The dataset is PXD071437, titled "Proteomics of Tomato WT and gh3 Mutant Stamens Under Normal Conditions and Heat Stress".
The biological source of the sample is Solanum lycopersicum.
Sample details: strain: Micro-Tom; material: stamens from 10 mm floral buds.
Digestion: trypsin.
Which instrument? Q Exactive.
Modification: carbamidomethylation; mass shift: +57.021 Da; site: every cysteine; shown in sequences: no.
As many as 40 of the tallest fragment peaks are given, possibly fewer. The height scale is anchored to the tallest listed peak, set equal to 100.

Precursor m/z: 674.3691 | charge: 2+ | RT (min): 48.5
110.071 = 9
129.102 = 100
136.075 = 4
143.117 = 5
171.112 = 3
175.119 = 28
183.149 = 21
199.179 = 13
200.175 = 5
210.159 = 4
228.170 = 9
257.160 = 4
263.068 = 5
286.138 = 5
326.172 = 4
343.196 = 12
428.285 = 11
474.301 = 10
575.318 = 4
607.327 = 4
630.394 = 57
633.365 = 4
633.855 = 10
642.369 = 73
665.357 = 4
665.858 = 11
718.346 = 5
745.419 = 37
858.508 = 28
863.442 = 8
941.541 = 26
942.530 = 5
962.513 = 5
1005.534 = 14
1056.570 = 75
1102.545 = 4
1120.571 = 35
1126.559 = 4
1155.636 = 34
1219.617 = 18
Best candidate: KVDM[Oxidation]LDGVTVVR (0.99)
PTMs: oxidation on M4
Chemical formula: C57H102N16O19S
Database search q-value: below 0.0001
Observed mass: 1346.724 Da
Residues whose order the peaks leave open: G7-V8, T9-V11
Annotation: 175.119 -> y_1, 474.301 -> y_4, 630.394 -> y_6, 745.419 -> y_7, 858.508 -> y_8, 1005.534 -> y_9, 1120.571 -> y_10, 1219.617 -> y_11, 228.170 -> b_2, 343.196 -> b_3, 718.346 -> b_6, 257.160 -> y_2-NH3, 941.541 -> y_9-CH4SO, 1056.570 -> y_10-CH4SO, 1102.545 -> y_10-H2O, 1155.636 -> y_11-CH4SO, 210.159 -> b_2-H2O, 326.172 -> b_3-NH3, 200.175 -> a_2, 642.369 -> precursor-CH4SO²⁺, 665.357 -> precursor-H2O²⁺, 665.858 -> precursor-NH3²⁺, 263.068 -> internal DM[Oxidation], 286.138 -> internal LDG